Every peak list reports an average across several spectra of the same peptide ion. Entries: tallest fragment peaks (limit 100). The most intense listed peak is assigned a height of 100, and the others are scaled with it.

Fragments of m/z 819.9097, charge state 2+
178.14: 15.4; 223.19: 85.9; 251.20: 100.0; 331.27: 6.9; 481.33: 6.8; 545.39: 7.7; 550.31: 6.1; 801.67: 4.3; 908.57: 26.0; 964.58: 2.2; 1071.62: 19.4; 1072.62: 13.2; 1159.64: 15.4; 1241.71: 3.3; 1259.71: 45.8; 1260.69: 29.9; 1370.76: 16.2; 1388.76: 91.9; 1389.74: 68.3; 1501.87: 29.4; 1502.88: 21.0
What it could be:
1. HLETSYSYLDVVGR (99%)
Modified residues: none; Formula: C73H111N19O24; Calculated monoisotopic mass: 1637.8049 Da; Intensity explained: 94%
Fragment ions: 223.19: a2, 251.20: b2, 331.27: y3, 481.33: b4, 545.39: y5, 550.31: b5-18, 908.57: y8, 964.58: b8-17, 1071.62: y9, 1072.62: y9 M+1, 1241.71: y11-18, 1259.71: y11, 1260.69: y11 M+1, 1370.76: y12-18, 1388.76: y12, 1389.74: y12 M+1, 1501.87: y13, 1502.88: y13 M+1

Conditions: organism=Zea mays. The peptide ions were fragmented by HCD. Low-resolution MS/MS; allow 0.5 m/z on fragment masses.